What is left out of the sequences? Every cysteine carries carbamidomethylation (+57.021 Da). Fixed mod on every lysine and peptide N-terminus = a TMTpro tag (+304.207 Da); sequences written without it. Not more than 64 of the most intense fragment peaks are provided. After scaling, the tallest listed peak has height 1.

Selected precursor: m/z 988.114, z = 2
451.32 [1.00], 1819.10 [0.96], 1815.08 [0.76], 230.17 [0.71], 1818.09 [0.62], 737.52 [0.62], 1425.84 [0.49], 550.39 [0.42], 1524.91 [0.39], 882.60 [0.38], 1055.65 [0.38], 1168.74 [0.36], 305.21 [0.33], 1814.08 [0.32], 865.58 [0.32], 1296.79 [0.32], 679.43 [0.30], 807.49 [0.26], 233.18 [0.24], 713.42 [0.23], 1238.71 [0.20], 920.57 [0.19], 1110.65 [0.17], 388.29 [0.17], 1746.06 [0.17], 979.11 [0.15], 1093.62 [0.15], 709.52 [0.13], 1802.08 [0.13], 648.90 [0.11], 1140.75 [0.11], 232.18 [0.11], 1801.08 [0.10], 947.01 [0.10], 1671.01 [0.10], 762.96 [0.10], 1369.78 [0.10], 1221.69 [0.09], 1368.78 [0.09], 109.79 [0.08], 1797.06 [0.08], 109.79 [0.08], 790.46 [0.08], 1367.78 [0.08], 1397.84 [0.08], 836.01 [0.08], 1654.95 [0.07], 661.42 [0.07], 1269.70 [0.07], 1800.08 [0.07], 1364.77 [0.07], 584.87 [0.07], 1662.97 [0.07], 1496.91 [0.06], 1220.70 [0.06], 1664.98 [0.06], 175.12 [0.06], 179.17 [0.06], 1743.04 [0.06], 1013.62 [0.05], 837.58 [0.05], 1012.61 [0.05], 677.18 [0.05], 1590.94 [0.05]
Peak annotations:
451.32: y1
737.52: b1
1425.84: b6
550.39: y2
1524.91: b7
1055.65: b3
1168.74: b4
305.21: whole tag
865.58: b2
1296.79: b5
679.43: y3
807.49: y4
713.42: b6++
1238.71: y7
920.57: y5
1110.65: y6
979.11: prec-H2O++
1093.62: y6-NH3
709.52: a1
648.90: b5++
762.96: b7++
1221.69: y7-NH3
790.46: y4-NH3
1397.84: a6
661.42: y3-H2O
584.87: b4++
1496.91: a7
1220.70: y7-H2O
837.58: a2
Assignment: KQW[+3.9949]LQEVK [0.90]
PTMs: oxidation to kynurenine on W3 | Share of listed intensity explained: 53% | Neutral mass: 1974.213 Da | Stretches of unproven order: none

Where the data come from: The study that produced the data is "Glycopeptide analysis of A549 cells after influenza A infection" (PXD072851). The proteins were cleaved with trypsin. Precursor fragmentation: HCD.